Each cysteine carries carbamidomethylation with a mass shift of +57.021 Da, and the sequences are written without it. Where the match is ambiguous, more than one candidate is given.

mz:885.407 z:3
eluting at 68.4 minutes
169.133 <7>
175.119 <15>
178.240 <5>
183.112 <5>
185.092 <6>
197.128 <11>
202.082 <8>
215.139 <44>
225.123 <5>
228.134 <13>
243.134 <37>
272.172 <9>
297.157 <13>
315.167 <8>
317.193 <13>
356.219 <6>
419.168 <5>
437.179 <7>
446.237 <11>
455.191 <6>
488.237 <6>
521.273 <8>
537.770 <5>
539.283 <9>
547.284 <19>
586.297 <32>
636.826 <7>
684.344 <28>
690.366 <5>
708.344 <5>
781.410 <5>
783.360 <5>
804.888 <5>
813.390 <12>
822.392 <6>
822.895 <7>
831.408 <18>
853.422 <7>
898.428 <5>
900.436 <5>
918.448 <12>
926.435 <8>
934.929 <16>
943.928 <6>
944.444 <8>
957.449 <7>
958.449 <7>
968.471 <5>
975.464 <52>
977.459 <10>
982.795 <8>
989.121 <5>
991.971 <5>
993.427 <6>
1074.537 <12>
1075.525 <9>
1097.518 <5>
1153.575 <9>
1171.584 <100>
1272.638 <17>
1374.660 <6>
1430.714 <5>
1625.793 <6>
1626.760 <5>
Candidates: {"ELLNSLGGES[Phospho]SGGTTPVGSFHTEAAR": "50%", "ELLNSLGGESS[Phospho]GGTTPVGSFHTEAAR": "40%"}
Localization is not certain.
Organism: Mus musculus; Measured neutral mass: 2653.199 Da
Peak annotations for the first candidate: 175.12: y1, 317.19: y3, 446.24: y4, 547.28: y5, 684.34: y6, 831.41: y7, 918.45: y8, 975.46: y9, 488.24: y9^2, 1074.54: y10, 537.77: y10^2, 1171.58: y11, 586.30: y11^2, 1272.64: y12, 636.83: y12^2, 1430.71: y14, 243.13: b2, 356.22: b3, 900.44: y8-18, 957.45: y9-18, 1153.58: y11-18, 822.39: y17-98^2, 943.93: y20-98^2, 225.12: b2-18, 539.28: b5-18, 215.14: a2, 169.13: int PV-28, 197.13: int PV, 202.08: int NS, 228.13: int LN, 297.16: int LNS-18, 315.17: int LNS, 822.90: y17-98^2+i, 958.45: y9-18+i

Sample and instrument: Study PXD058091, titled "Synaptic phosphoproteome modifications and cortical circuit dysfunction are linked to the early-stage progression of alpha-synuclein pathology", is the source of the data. The sample derives from Mus musculus. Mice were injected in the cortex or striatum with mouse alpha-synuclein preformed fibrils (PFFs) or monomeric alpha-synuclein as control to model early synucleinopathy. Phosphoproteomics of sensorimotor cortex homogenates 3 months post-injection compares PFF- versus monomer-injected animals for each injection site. The sample: strain: C57; material: sensorimotor cortex homogenate; treatment: monomeric alpha-synuclein (control); time: 3 months post-injection; extract: phosphopeptide enrichment (PolyMAC). Enzymatic digestion was performed using trypsin. MS2 spectra: HCD, acquired on Orbitrap Fusion Lumos.